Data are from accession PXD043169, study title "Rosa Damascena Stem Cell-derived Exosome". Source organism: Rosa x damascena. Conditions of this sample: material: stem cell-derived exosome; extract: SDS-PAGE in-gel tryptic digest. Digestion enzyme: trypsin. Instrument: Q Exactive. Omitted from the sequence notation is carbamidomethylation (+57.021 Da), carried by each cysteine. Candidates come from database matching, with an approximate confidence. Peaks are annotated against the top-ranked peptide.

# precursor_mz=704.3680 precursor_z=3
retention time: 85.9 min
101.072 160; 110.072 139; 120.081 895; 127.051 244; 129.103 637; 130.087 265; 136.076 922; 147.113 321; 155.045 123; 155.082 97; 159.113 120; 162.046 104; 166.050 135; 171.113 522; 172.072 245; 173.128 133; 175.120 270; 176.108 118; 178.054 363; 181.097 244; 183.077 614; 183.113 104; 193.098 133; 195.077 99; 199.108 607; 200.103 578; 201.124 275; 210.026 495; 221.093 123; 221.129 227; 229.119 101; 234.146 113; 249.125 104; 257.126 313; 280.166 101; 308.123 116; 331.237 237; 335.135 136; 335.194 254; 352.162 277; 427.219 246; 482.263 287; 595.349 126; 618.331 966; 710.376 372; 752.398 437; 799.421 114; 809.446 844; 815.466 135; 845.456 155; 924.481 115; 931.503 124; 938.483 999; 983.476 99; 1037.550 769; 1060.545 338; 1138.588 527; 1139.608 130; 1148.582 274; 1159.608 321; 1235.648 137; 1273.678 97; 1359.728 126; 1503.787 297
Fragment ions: 147.113 (y1 +K) | 331.237 (y3 +LA) | 931.503 (y8) | 1060.545 (y9 +E) | 1159.608 (y10 +V) | 1359.728 (y12 +SL) | 1503.787 (y14 +GS) | 752.398 (y14++) | 845.456 (y16++ +SV) | 200.103 (b2 +AQ) | 257.126 (b3 +G) | 129.103 (y1-H2O) | 130.087 (y1-NH3) | 201.124 (y2-NH3) | 183.077 (b2-NH3) | 308.123 (GYS internal) | 101.072 (immonium Q) | 136.076 (immonium Y)
Call: AQGYSVGSSLVEEDKLDLAK isolated at M+2
Est. probability: 0.99
Formula: C91H149N23O34
Share of listed intensity explained: 33%
Protein: Phosphoglycerate kinase (RchiOBHm_Chr5g0024551, A0A2P6Q8D2)